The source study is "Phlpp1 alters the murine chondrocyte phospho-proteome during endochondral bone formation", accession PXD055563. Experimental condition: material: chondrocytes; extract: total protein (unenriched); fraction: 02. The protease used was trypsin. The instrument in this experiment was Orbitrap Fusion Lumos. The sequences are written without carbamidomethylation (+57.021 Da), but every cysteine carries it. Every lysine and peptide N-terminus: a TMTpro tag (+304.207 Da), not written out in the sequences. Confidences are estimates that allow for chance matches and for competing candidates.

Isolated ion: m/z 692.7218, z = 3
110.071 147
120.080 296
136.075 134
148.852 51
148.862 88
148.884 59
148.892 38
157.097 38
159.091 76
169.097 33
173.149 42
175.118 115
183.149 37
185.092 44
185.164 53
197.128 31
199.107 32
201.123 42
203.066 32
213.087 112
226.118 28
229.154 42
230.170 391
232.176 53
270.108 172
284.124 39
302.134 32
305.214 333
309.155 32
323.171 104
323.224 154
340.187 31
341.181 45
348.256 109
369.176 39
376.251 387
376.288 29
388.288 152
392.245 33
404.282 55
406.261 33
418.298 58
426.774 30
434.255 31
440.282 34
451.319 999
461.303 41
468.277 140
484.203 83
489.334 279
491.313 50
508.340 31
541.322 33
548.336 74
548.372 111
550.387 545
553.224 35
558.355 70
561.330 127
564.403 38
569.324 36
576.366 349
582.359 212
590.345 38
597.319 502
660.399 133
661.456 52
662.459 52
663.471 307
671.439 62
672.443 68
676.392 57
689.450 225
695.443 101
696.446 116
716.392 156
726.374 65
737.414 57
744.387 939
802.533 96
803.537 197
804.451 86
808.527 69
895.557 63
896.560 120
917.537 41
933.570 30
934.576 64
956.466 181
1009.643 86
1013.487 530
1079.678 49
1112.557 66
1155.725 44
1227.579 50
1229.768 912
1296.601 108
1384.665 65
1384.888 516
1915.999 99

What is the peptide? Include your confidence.
1. YEFPDGVDSVIVK | 99%

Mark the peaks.
120.080 → imm. F
136.075 → imm. Y
270.108 → int PDG
284.124 → int VDS-H2O
302.134 → int VDS
305.214 → tag ion
369.176 → int PDGV
440.282 → a(1)
451.319 → y(1)
468.277 → b(1)
484.203 → int PDGVD
550.387 → y(2)
569.324 → a(2)
597.319 → b(2)
663.471 → y(3)
716.392 → a(3)
726.374 → b(3)-H2O
744.387 → b(3)
956.466 → b(5)
1013.487 → b(6)
1112.557 → b(7)
1227.579 → b(8)
1296.601 → b(9)-H2O

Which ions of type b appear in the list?
b1, b2, b3, b5, b6, b7 and b8.

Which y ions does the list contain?
y1, y2 and y3.

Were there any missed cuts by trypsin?
Zero missed sites.